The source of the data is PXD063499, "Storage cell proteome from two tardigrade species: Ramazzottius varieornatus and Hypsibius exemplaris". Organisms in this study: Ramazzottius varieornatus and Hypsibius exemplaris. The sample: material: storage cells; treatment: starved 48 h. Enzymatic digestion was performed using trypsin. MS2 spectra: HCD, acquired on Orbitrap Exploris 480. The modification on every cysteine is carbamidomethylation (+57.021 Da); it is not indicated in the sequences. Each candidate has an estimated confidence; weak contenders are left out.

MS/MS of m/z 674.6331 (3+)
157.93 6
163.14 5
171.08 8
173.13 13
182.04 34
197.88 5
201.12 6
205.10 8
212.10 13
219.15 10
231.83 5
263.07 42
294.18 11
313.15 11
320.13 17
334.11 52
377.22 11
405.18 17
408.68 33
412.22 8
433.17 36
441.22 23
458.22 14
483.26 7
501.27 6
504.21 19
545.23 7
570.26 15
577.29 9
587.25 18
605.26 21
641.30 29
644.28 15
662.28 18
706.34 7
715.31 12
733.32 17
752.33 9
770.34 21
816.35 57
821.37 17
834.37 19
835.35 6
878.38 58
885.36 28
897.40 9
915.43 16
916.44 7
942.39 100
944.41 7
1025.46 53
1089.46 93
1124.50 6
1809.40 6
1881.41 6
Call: DM(ox)AVATGATVFGDEAEM(ox)FK
Reliability: 99%
Alternatives: nothing close
Molecular formula: C86H132N20O32S2 | Theoretical neutral mass: 2020.8758 Da | Precursor mass error: +0.8 ppm | Matched intensity: 80% | Bond coverage: 16 of 18 | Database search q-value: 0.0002 | Taxon: Ramazzottius varieornatus | Stretches of unproven order: D1-M2, F18-K19
Labelled peaks: TV-CO internal = 173.13, TV internal = 201.12, FG internal = 205.10, b2 = 263.07, y2 = 294.18, FGD internal = 320.13, b3 = 334.11, a4 = 405.18, b4 = 433.17, y3 = 441.22, b5 = 504.21, y9++ = 545.23, y4 = 570.26, y5-CH4SO = 577.29, b6-H2O = 587.25, b6 = 605.26, y5 = 641.30, b7-H2O = 644.28, b7 = 662.28, y6-CH4SO = 706.34, b8-H2O = 715.31, b8 = 733.32, y6-H2O = 752.33, y6 = 770.34, b9-H2O = 816.35, y7-CH4SO = 821.37, b9 = 834.37, y8-CH4SO = 878.38, y7 = 885.36, b10-H2O = 915.43, y8 = 942.39, y9-CH4SO = 1025.46, y9 = 1089.46